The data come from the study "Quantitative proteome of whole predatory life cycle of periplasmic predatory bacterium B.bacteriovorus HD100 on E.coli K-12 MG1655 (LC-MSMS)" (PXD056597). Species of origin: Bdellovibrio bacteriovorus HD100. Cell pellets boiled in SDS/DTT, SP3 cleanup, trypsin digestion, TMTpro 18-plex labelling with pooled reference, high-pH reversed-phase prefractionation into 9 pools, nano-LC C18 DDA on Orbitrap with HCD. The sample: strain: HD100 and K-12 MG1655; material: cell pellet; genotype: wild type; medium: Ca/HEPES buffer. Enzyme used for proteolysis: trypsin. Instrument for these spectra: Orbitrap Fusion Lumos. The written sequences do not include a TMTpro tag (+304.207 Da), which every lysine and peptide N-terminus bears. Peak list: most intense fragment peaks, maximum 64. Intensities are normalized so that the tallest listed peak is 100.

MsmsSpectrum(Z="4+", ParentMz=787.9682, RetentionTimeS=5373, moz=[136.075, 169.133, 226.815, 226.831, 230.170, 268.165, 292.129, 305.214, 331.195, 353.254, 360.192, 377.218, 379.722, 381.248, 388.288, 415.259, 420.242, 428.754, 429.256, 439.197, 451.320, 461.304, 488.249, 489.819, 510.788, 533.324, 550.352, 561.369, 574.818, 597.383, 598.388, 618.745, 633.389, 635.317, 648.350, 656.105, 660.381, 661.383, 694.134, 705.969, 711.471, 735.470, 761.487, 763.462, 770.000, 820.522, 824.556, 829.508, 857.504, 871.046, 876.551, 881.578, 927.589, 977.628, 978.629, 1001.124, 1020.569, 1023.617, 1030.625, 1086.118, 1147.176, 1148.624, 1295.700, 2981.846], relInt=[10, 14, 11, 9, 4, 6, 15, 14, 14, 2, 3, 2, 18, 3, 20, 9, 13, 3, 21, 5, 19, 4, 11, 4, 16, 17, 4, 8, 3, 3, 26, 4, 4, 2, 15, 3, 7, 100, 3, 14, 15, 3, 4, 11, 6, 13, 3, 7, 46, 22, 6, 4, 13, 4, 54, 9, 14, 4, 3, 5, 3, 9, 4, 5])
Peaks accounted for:
451.320,y1 +K
598.388,y2 +F
711.471,y3 +I
824.556,y4 +L
881.578,y5 +G
978.629,y6 +P
489.819,y6 2+
705.969,y7 2+ +K
770.000,y8 2+ +Q
820.522,y9 2+ +T
871.046,y10 2+ +T
927.589,y11 2+ +L
1001.124,y12 2+ +F
420.242,b1 +D
533.324,b2 +I
661.383,b3 +Q
857.504,b5 +PV
1020.569,b6 +Y
1148.624,b7 +Q
1295.700,b8 +F
1086.118,b13 2+
761.487,y8-NH3 2+
633.389,a3
829.508,a5
268.165,internal PGL
292.129,internal YQ
360.192,internal PVY
381.248,internal PGLI
439.197,internal YQF
488.249,internal QPVY
561.369,internal QK
635.317,internal PVYQF
763.462,internal TTQK
136.075,imm Y
305.214,cleaved tag
Matches:
- DIQPVYQFLTTQKPGLIFK - 99%
Modified residues: only the fixed ones
Formula: C131[13C]21H241N27[15N]6O37
Calculated monoisotopic mass: 3147.8518 Da
Mass error: -2.6 ppm
Share of listed intensity explained: 70%
Bonds covered: 17 of 18
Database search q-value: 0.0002
Residues whose order the peaks leave open: P4-V5